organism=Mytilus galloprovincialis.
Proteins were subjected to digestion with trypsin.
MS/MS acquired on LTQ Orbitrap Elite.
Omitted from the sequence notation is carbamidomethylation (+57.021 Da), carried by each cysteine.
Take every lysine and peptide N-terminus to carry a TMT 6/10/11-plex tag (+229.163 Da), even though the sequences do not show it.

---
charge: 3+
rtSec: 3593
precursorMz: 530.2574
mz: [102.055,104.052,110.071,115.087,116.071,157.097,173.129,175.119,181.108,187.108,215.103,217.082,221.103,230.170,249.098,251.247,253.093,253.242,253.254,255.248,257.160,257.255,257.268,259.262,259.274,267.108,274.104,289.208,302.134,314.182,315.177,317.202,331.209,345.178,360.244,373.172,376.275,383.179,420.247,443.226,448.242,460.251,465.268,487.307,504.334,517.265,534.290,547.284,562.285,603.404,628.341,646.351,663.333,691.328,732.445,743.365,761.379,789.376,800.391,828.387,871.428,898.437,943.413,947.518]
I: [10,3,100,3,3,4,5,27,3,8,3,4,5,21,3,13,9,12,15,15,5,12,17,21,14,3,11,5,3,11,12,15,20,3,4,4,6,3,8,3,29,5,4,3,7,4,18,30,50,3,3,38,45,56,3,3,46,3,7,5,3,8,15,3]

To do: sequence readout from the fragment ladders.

The precursor ion (m/z 530.2574, charge 3+) has a neutral mass of 1587.750 Da.

y ions read from the C-terminal end; the starting point is water plus a proton (19.018):
y1 175.119: +156.101 = R
y? 331.209: +156.090 = a gap consistent with R, or G + V
y? 460.251: +129.042 = E
y? 547.284: +87.033 = S
y? 646.351: +99.067 = V
y? 761.379: +115.028 = D
y? 898.437: +137.058 = H
From the final y ion to the full peptide (MH+): 690.32 = an open gap

b ions, from the N-terminus, starting at a proton (1.007):
b1 317.202: +316.195 = S with the terminal +229.16
b2 448.242: +131.040 = M
b3 562.285: +114.043 = N
b4 691.328: +129.043 = E
b5 828.387: +137.059 = H
b6 943.413: +115.026 = D

Result: SMNEHDVSE{156.090}R, incomplete where a mass is shown.

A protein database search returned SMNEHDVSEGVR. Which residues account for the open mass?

GV weighs 156.090, for the gap of 156.090.
Peptide mass: 1587.751 Da (calculated).

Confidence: 99%
Fragment annotation:
m/z 102.06: E immonium
m/z 104.05: M immonium
m/z 110.07: H immonium
m/z 157.10: internal GV
m/z 175.12: y1
m/z 187.11: internal VS
m/z 215.10: internal DV
m/z 217.08: internal SE
m/z 230.17: intact tag
m/z 249.10: internal EH-H2O
m/z 253.09: internal HD
m/z 257.16: y2-NH3
m/z 267.11: internal EH
m/z 274.10: internal SEG
m/z 289.21: a1
m/z 302.13: internal DVS
m/z 314.18: y3-NH3
m/z 317.20: b1
m/z 331.21: y3
m/z 373.17: internal VSEG
m/z 420.25: a2
m/z 443.23: y4-NH3
m/z 448.24: b2
m/z 460.25: y4
m/z 534.29: a3
m/z 547.28: y5
m/z 562.29: b3
m/z 628.34: y6-H2O
m/z 646.35: y6
m/z 663.33: a4
m/z 691.33: b4
m/z 743.37: y7-H2O
m/z 761.38: y7
m/z 800.39: a5
m/z 828.39: b5
m/z 898.44: y8
m/z 943.41: b6